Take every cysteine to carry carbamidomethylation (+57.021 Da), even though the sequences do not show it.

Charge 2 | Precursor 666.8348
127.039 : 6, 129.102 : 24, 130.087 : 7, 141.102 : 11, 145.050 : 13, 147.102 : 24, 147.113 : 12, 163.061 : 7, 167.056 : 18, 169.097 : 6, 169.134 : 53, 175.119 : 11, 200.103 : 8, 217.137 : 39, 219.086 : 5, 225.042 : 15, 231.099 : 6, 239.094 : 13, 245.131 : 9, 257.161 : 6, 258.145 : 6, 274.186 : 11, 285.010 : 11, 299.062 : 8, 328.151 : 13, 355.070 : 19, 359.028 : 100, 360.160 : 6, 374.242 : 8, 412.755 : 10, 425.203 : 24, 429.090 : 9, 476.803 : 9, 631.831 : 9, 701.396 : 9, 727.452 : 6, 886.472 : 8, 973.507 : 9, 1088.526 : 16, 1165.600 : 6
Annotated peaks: 147.113 [y1 +K]; 374.242 [y3 +VQ]; 701.396 [y6 +AQQ]; 886.472 [y8 +GQ]; 973.507 [y9 +S]; 1088.526 [y10 +D]; 245.131 [b2 +LM]; 360.160 [b3 +D]; 129.102 [y1-18]; 130.087 [y1-17]; 257.161 [y2-18]; 258.145 [y2-17]; 217.137 [a2]
Ranked matches:
1) LMDSGQAQQVQK - almost certain, 99%
Molecular formula: C54H93N17O20S
Mass error: +3.5 ppm
Share of listed intensity explained: 27%
Bond coverage: 6 of 11
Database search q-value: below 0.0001
Neutral mass: 1331.655 Da

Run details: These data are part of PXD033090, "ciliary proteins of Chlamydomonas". The analysed material came from Chlamydomonas reinhardtii. Sample conditions: strain: 21gr (CC-1690, mt+); genotype: wild type; material: cilia. Digestion protease: trypsin. The measurements used Q Exactive HF as the mass spectrometer and HCD for fragmentation.